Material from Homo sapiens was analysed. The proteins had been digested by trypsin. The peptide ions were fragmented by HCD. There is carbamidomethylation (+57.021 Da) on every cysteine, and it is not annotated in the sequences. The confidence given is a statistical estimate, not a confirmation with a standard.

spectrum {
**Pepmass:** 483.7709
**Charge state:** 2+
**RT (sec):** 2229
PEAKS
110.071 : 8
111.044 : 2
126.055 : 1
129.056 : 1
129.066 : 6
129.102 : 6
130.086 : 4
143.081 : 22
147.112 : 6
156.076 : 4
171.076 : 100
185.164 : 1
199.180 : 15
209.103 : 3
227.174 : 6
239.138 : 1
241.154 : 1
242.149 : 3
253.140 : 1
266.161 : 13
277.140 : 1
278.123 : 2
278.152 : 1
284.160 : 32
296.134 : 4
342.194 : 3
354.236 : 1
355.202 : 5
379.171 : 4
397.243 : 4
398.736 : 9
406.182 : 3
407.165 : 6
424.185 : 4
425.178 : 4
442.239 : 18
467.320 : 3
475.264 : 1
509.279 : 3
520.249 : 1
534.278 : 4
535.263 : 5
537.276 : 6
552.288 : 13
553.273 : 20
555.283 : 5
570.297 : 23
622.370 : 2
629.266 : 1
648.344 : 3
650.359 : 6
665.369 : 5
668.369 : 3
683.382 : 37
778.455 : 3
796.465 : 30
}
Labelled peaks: y1 +K 147.112 | y4 +SAH 442.239 | y5 +Q 570.297 | y6 2+ +L 342.194 | y7 +L 796.465 | y7 2+ 398.736 | b1 +[Acetyl]-Q 171.076 | b2 +L 284.160 | b3 +L 397.243 | y1-H2O 129.102 | y1-NH3 130.086 | y2-H2O 266.161 | y5-H2O 552.288 | y5-NH3 553.273 | y5-NH3 2+ 277.140 | y7-H2O 778.455 | a1 143.081 | internal LL-CO 199.180 | internal AH 209.103 | internal LL 227.174 | internal LQ 242.149 | internal SAH-H2O 278.123 | internal SAH 296.134 | imm(H) 110.071
Peptide candidates:
* [Acetyl]-QLLQSAHK - very strong
Modified residues: acetylation on the N-terminus; Elemental formula: C42H71N13O13; Theoretical neutral mass: 965.5294 Da; Precursor mass error: -2.3 ppm; Backbone bonds with an ion: 5 of 7; Source protein: Anamorsin (CIAPIN1, Q6FI81); Measured neutral mass: 965.527 Da; Residues whose order the peaks leave open: S5-H7